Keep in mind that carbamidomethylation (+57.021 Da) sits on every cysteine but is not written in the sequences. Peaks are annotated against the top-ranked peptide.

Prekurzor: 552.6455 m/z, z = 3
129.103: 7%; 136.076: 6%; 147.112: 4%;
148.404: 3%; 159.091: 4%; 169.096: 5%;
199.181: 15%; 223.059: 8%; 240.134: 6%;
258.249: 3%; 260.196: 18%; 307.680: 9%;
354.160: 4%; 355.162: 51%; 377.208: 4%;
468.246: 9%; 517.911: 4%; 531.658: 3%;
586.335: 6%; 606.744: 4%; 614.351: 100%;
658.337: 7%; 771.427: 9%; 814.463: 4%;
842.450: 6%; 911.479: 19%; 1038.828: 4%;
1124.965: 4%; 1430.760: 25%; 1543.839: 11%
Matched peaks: 129.103 = y1-H2O | 147.112 = y1 | 169.096 = int. PA | 240.134 = b2-H2O | 260.196 = y2 | 307.680 = y6²⁺ | 355.162 = int. PAAD | 377.208 = b7-H2O²⁺ | 468.246 = int. PAADI | 614.351 = y6 | 658.337 = b6 | 771.427 = b7 | 814.463 = y8 | 842.450 = b8 | 911.479 = b9-H2O
First choice: KELEASLASLPAADIK
Match probability: 0.90
Modified residues: none
Chemical formula: C73H126N18O25
Calculated monoisotopic mass: 1654.9142 Da
Mass error: +0.3 ppm
Share of listed intensity explained: 72%
From protein: Uncharacterized protein (NVIE_004270, A0A060HN22)
Species: Nitrososphaera viennensis
Stretches of unproven order: K1-S6, S9-L10, P11-D14

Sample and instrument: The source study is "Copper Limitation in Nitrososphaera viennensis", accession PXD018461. The sample under study is from Nitrososphaera viennensis EN76. Conditions of this sample: strain: EN76; material: cells; treatment: copper limitation (TETA chelator); time: 13 days; extract: TRIzol protein extract. The digestion used trypsin. MS/MS acquired on Q Exactive Plus. Multiply charged fragments may be listed at their singly charged m/z, since the data were charge-deconvoluted.